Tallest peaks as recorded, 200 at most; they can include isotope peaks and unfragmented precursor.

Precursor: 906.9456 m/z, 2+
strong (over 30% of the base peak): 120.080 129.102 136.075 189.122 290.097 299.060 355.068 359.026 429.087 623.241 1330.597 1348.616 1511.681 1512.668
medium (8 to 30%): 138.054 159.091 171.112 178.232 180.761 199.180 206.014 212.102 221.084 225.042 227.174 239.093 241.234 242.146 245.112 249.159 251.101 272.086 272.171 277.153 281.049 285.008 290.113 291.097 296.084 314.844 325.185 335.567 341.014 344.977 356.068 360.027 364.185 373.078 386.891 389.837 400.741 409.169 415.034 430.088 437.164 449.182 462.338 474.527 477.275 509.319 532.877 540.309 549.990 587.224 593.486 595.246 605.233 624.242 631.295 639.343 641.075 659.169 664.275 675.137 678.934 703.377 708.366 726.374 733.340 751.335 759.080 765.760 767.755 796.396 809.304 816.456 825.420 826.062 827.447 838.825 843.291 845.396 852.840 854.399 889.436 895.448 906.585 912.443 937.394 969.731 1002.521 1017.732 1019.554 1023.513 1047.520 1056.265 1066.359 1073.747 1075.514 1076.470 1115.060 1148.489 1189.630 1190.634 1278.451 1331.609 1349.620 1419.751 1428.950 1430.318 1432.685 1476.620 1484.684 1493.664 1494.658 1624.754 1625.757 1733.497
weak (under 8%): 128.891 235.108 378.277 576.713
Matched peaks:
y2 +IG	189.122
y11	1190.634
b3 +SSD	290.097
b4 +F	437.164
b5 +W	623.241
b7 +GE	809.304
b8 +K	937.394
b10 +PN	1148.489
b11(2+) +L	631.295
b12 +S	1348.616
b13 +Y	1511.681
b14 +I	1624.754
y2-H2O	171.112
b3-H2O	272.086
b5-H2O	605.233
b12-H2O	1330.597
b13-H2O	1493.664
a4	409.169
a5	595.246
int(PNL)	325.185
int(LSY)	364.185
int(DFW)	449.182
imm(F)	120.080
imm(Y)	136.075
imm(W)	159.091
b3 M+1	291.097
b5 M+1	624.242
b12-H2O M+1	1331.609
b12 M+1	1349.620
b13-H2O M+1	1494.658
b14 M+1	1625.757
Candidates, best first:
1. SSDFWGEKPNLSYIIG (0.99)
Modifications: none; Formula: C84H121N19O26; Calculated mass: 1811.8730 Da; Precursor mass error: +2.0 ppm; Protein match: Complement C3 (C3, P01024); Location: 1608-1623; Organism: Homo sapiens; Observed mass: 1811.877 Da

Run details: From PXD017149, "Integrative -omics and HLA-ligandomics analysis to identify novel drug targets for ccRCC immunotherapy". Sample origin: Homo sapiens. Experimental condition: material: tumor tissue; clinical group: clear cell renal cell carcinoma; extract: HLA class II peptides (Tü39 and L243 immunoprecipitation). Data were acquired on peptides that had not been treated with a protease. Fragmentation was carried out by HCD, with LTQ Orbitrap as the instrument.